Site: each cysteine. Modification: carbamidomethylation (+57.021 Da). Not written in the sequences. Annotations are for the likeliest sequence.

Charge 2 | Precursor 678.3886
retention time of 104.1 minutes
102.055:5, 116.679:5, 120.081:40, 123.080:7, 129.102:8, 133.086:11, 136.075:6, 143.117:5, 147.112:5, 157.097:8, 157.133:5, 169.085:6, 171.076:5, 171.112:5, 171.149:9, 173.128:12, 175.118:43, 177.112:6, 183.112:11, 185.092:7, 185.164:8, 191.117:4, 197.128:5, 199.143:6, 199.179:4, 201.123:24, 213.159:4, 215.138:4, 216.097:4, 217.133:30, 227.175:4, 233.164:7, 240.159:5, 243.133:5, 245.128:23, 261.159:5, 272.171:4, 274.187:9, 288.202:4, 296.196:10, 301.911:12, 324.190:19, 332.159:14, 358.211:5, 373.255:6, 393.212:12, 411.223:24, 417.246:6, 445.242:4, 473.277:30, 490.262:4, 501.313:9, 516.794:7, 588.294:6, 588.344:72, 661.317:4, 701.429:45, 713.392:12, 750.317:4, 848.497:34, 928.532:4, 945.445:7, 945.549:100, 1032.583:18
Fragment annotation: y1 +R = 175.118 | y2 +V = 274.187 | y3 +V = 373.255 | y4 +Q = 501.313 | y5 +S = 588.344 | y6 +I = 701.429 | y7 +F = 848.497 | y8 +P = 945.549 | y8^2 = 473.277 | y9 +S = 1032.583 | y9^2 = 516.794 | b3 +[Gln->pyro-Glu]-QVI = 324.190 | b4 +S = 411.223 | b4-H2O = 393.212 | b5-H2O = 490.262 | a2 = 183.112 | a3 = 296.196 | SP-CO internal = 157.097 | VV-CO internal = 171.149 | IS-CO internal = 173.128 | SP internal = 185.092 | VI-CO internal = 185.164 | VV internal = 199.143 | IS internal = 201.123 | VI internal = 213.159 | SQ internal = 216.097 | PF-CO internal = 217.133 | FI-CO internal = 233.164 | PF internal = 245.128 | FI internal = 261.159 | SPF internal = 332.159 | PFI internal = 358.211 | ISPF internal = 445.242 | imm F = 120.081
Putative IDs: {"[Gln->pyro-Glu]-QVISPFISQVVR": "99%"}
Modified residues: cyclisation to pyroglutamate on the N-terminus | Error: +1.3 ppm | Cleavages seen: 9 of 11 | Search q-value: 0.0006 | From protein: Alpha-mannosidase (MAN2B1, A0A2B4SBE9) | Protein positions: 672-683 | Organism: Stylophora pistillata | Measured neutral mass: 1354.763 Da

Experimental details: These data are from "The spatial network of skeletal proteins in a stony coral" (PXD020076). Sample organism: Stylophora pistillata. The sample: material: skeleton (cleaned skeletal powder); treatment: BS3 cross-linking; extract: EDTA-insoluble skeletal organic matrix. Protein cleavage by trypsin. Run on Q Exactive HF.